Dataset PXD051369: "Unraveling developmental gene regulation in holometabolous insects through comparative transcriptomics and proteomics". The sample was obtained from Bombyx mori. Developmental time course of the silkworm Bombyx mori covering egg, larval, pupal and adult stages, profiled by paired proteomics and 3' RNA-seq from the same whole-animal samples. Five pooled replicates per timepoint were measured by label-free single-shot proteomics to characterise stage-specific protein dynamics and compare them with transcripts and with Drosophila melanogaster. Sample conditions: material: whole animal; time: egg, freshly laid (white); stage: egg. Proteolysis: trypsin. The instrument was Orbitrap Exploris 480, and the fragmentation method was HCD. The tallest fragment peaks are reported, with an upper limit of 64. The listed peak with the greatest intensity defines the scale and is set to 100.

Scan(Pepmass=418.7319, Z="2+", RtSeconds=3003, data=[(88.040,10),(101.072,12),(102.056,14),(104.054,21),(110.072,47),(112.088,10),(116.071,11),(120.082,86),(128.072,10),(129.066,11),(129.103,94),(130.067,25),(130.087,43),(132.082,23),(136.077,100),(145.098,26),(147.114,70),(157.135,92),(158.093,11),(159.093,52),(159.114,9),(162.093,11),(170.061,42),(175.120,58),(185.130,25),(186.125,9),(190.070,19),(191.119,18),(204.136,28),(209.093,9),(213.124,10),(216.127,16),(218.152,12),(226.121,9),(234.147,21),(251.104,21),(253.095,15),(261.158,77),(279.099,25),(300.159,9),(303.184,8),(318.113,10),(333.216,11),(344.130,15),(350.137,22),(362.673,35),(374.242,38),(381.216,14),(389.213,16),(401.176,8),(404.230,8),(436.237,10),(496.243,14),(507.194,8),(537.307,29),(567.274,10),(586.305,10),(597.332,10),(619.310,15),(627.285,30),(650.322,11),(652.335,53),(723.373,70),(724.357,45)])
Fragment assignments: y_1 +K (147.114); y_2 +G (204.136); y_3 +G (261.158); y_4 +L (374.242); y_5 +Y (537.307); y_6 +D (652.335); y_7 +A (723.373); b_2 +IA (185.130); b_3 +D (300.159); y_1-H2O (129.103); y_1-NH3 (130.087); y_2-H2O (186.125); a_2 (157.135); internal-ADY (350.137); immonium D (88.040); immonium Y (136.077)
Putative peptide: IADYLGGK, very strong, 99%
Modifications: none | Elemental formula: C38H61N9O12 | Precursor mass error: +6.3 ppm | Share of listed intensity explained: 45% | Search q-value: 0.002 | Residues whose order the peaks leave open: none